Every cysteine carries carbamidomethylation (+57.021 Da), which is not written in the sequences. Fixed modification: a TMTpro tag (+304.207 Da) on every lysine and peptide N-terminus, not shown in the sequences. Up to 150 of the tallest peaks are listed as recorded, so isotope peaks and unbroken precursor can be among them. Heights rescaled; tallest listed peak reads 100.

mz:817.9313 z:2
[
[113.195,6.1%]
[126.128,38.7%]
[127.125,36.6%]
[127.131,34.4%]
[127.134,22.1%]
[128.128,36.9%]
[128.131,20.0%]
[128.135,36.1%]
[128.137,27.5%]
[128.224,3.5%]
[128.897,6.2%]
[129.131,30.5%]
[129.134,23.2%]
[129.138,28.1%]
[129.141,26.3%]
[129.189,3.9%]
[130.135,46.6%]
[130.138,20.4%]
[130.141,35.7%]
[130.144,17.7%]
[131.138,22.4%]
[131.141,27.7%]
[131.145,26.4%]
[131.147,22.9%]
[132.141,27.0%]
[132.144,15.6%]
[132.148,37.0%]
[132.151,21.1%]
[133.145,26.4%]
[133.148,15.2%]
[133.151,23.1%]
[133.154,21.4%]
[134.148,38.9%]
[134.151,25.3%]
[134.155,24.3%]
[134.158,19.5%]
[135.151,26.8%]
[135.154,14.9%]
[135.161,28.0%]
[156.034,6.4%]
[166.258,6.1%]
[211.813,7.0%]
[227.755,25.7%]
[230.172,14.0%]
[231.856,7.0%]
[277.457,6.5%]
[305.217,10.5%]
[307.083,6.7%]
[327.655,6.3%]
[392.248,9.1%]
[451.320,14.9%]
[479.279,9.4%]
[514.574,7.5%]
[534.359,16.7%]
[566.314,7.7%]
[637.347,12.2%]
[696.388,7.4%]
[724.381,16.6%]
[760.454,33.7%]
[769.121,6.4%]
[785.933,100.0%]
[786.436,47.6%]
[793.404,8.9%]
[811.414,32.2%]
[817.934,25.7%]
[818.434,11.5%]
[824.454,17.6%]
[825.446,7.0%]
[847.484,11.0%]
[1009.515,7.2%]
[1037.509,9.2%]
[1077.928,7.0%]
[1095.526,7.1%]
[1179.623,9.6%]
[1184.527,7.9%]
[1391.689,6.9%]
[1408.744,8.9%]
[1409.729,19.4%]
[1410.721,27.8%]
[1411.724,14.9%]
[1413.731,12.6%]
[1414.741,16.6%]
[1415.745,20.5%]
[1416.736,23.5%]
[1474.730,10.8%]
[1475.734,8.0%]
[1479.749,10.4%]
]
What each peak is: 785.933 [p-CH4SO^2+]; 786.436 [p-CH4SO^2+ isotope]; 130.135 [reporter ion]; 134.148 [reporter ion]; 126.128 [reporter ion]; 132.148 [reporter ion]; 128.128 [reporter ion]; 127.125 [reporter ion]; 128.135 [reporter ion]; 130.141 [reporter ion]; 127.131 [reporter ion]; 760.454 [y4-CH4SO]; 811.414 [b6]; 129.131 [reporter ion]; 129.138 [reporter ion]; 135.161 [reporter ion]; 131.141 [reporter ion]; 128.137 [reporter ion]; 132.141 [reporter ion]; 135.151 [reporter ion]; 131.145 [reporter ion]; 133.145 [reporter ion]; 129.141 [reporter ion]; 817.934 [p^2+]; 134.151 [reporter ion]; 134.155 [reporter ion]; 129.134 [reporter ion]; 133.151 [reporter ion]; 131.147 [reporter ion]; 131.138 [reporter ion]; 127.134 [reporter ion]; 133.154 [reporter ion]; 132.151 [reporter ion]; 130.138 [reporter ion]; 128.131 [reporter ion]; 134.158 [reporter ion]; 130.144 [reporter ion]; 824.454 [y4]; 534.359 [y2-CH4SO]; 724.381 [b5]; 132.144 [reporter ion]; 133.148 [reporter ion]; 135.154 [reporter ion]; 451.320 [y1]; 637.347 [b4]; 818.434 [p^2+ isotope]; 847.484 [y5-CH4SO]; 305.217 [cleaved tag]; 1179.623 [y9-CH4SO]; 479.279 [b2]; 1037.509 [b8]; 392.248 [b1]; 793.404 [b6-H2O]; 566.314 [b3]; 696.388 [a5]; 1009.515 [a8]
First choice: SSSASSPEM[+15.9949]K
Assignment confidence: 0.99
PTMs: oxidation on M9; Calculated monoisotopic mass: 1633.8478 Da; Precursor mass error: +0.1 ppm; Intensity explained: 81%; Bonds covered: 8 of 9; Source protein: Serine/arginine repetitive matrix protein 2 (SRRM2, Q9UQ35); Precursor neutral mass: 1633.848 Da

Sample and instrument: This sample is of Homo sapiens origin. Cleaved with trypsin. Fragmentation was done with HCD.